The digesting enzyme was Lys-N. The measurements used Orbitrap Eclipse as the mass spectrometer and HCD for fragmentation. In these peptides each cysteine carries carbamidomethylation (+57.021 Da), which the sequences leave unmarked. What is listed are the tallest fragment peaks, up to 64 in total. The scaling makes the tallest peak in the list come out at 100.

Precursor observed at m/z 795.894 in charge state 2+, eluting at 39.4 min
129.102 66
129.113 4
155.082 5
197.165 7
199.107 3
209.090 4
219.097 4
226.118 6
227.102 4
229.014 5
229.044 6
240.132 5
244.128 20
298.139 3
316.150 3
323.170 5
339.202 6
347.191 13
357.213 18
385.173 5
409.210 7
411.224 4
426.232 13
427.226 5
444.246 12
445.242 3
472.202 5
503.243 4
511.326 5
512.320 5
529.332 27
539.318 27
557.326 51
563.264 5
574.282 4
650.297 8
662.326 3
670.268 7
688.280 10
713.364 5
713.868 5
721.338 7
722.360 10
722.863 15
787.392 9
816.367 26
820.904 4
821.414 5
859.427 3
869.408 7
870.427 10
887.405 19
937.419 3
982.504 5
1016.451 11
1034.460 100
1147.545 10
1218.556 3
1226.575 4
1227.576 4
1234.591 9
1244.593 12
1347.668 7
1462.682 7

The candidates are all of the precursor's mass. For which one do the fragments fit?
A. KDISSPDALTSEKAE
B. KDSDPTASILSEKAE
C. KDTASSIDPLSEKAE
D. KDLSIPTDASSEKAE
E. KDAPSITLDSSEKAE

Answer: D
b and y ions with a match: 13 for A, 8 for B, 9 for C, 18 for D and 9 for E.

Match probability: 99%
Peak assignments:
ion	m/z
internal PT	199.107
y2	219.097
b2-H2O	226.118
b2-NH3	227.102
b2	244.128
internal DLS-H2O	298.139
internal DLS	316.150
b3-H2O	339.202
y3	347.191
b3	357.213
internal PTDA	385.173
b4-H2O	426.232
b4-NH3	427.226
b4	444.246
internal PTDAS	472.202
a5	529.332
b5-H2O	539.318
b5	557.326
y5	563.264
y11++	574.282
y6	650.297
b14-H2O++	713.364
b14-NH3++	713.868
y7	721.338
b14++	722.360
b14++ iso1	722.863
parent-NH3++	787.392
y9	937.419
y10-H2O	1016.451
y10	1034.460
y11	1147.545
b12-H2O	1226.575
b12-NH3	1227.576
y12	1234.591
b12	1244.593
y13	1347.668
y14	1462.682